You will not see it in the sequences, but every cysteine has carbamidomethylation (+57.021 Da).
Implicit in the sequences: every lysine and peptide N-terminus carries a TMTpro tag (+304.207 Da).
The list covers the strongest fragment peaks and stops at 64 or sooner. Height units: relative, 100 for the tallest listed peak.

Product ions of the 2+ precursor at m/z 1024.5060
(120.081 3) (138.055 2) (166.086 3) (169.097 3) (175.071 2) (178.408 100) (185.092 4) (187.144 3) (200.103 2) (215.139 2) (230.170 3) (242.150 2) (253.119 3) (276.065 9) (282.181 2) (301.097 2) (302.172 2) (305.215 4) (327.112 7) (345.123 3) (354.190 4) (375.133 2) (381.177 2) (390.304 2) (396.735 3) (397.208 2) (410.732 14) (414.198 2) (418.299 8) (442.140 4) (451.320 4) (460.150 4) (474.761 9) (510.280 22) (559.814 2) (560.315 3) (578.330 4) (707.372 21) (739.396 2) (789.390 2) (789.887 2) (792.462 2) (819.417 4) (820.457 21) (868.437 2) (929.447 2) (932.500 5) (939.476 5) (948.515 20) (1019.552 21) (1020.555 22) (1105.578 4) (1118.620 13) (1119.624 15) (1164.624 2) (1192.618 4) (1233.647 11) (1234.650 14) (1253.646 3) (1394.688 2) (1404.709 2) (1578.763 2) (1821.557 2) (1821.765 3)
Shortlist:
- ICEIQAVDCTTISSF, probability 99%
Mods: only the fixed ones
Monoisotopic mass: 2046.9927 Da
Share of listed intensity explained: 43%
Cleavages seen: 10 of 14
From protein: BTB/POZ domain-containing protein KCTD3 (KCTD3, Q9Y597)
Location: 522-536
Taxon: Homo sapiens
Precursor neutral mass: 2046.997 Da
Order taken from the database: C9-S13
Annotation: b6 13C at 1020.555, b3 at 707.372, b6 at 1019.552, b4 at 820.457, b5 at 948.515, b7 13C at 1119.624, b8 13C at 1234.650, b7 at 1118.620, b8 at 1233.647, b1 at 418.299, tag ion at 305.215, b2 at 578.330, b2-H2O at 560.315, y2 at 253.119, imm. F at 120.081, y1 at 166.086, internal QAVD at 414.198, a1 at 390.304, a4 at 792.462, internal VDC at 375.133, internal TIS at 302.172

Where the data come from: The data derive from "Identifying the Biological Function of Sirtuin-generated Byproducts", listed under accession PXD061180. This one is from Homo sapiens. Conditions of this sample: strain: HCT116; material: cell lysate; extract: soluble fraction after 48-58 °C heat gradient; multiplexed treatments: water control, O-acetyl-ADP-ribose, ADP-ribose, nicotinamide, NAD, AMP (1 mM each). The protein sample was treated with trypsin for digestion. Instrument: Orbitrap Fusion Lumos; fragmentation: HCD.